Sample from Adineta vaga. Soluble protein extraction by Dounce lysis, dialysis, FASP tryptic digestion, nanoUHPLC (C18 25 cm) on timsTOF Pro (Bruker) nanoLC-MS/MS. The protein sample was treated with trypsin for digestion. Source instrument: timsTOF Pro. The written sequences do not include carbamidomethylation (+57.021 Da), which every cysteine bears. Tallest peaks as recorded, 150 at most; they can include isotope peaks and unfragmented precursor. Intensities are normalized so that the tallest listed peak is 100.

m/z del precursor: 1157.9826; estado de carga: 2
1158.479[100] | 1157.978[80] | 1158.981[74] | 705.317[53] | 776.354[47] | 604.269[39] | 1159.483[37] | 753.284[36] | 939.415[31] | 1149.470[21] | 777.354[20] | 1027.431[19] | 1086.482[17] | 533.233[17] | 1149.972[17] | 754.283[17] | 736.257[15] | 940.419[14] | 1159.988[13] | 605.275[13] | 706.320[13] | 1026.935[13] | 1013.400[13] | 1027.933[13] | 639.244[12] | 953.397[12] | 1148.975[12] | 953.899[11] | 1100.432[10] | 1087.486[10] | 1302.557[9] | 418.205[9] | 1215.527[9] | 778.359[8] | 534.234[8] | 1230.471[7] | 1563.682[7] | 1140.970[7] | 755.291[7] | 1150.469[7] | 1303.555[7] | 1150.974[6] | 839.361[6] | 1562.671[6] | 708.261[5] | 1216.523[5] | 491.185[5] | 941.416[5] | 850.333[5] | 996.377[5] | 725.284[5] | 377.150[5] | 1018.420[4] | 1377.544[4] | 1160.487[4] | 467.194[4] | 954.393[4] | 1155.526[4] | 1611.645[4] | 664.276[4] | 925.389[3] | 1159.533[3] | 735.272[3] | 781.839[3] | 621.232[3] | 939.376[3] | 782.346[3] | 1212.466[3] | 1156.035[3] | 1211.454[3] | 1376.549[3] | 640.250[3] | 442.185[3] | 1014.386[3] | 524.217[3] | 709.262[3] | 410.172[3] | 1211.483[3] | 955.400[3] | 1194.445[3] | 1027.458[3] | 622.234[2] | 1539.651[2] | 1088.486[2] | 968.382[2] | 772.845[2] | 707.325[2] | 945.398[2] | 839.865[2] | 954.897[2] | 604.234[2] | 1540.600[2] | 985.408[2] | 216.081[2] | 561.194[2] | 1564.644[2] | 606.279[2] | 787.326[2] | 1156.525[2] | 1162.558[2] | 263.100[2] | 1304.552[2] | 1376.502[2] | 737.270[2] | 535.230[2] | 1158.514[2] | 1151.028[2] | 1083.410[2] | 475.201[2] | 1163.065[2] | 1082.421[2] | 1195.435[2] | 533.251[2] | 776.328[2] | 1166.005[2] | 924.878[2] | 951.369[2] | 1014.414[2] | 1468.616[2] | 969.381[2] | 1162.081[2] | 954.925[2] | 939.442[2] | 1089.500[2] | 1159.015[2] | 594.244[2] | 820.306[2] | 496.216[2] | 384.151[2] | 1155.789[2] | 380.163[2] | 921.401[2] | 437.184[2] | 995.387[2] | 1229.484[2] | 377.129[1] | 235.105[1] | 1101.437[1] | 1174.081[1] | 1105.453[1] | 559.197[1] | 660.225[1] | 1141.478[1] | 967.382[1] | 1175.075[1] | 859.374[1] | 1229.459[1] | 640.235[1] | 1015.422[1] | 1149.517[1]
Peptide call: DFFGGDNPYSEFYATADQDR
How sure: 99%
PTMs: none; Theoretical neutral mass: 2313.9451 Da; Explained intensity: 84%; Bond coverage: 16 of 19; Neutral mass: 2313.951 Da; Order taken from the database: D1-F2, Q18-R20
Explained peaks:
235.105 → a2
263.100 → b2
384.151 → int GDNP
410.172 → b3
418.205 → y3
467.194 → b4
496.216 → a5
524.217 → b5
533.233 → y4
534.234 → y4 isotope
604.269 → y5
605.275 → y5 isotope
606.279 → y5 2nd isotope
621.232 → b6-H2O
622.234 → b6-H2O isotope
639.244 → b6
640.250 → b6 isotope
705.317 → y6
706.320 → y6 isotope
707.325 → y6 2nd isotope
725.284 → a7
735.272 → b7-H2O
736.257 → b7-NH3
753.284 → b7
754.283 → b7 isotope
755.291 → b7 2nd isotope
772.845 → y13-H2O 2+
776.354 → y7
777.354 → y7 isotope
778.359 → y7 2nd isotope
781.839 → y13 2+
782.346 → y13 2+ isotope
787.326 → int PYSEFY
850.333 → b8
921.401 → y8-H2O
924.878 → y16 2+
939.415 → y8
940.419 → y8 isotope
941.416 → y8 2nd isotope
953.397 → y17 2+
953.899 → y17 2+ isotope
954.393 → y17 2+ 2nd isotope
954.897 → y17 2+ 3rd isotope
985.408 → a9
995.387 → b9-H2O
996.377 → b9-NH3
1013.400 → b9
1018.420 → y18-NH3 2+
1026.935 → y18 2+
1027.431 → y18 2+ isotope
1027.933 → y18 2+ 2nd isotope
1082.421 → b10-H2O
1083.410 → b10-NH3
1086.482 → y9
1087.486 → y9 isotope
1088.486 → y9 2nd isotope
1100.432 → b10
1101.437 → b10 isotope
1148.975 → parent-H2O 2+
1149.470 → parent-NH3 2+
1149.972 → parent-NH3 2+ isotope
1150.469 → parent-NH3 2+ 2nd isotope
1150.974 → parent-NH3 2+ 3rd isotope
1157.978 → parent 2+
1158.479 → parent 2+ isotope
1158.981 → parent 2+ 2nd isotope
1159.483 → parent 2+ 3rd isotope
1211.454 → b11-H2O
1212.466 → b11-NH3
1215.527 → y10
1216.523 → y10 isotope
1229.484 → b11
1302.557 → y11
1303.555 → y11 isotope
1304.552 → y11 2nd isotope
1376.549 → b12
1377.544 → b12 isotope
1562.671 → y13
1563.682 → y13 isotope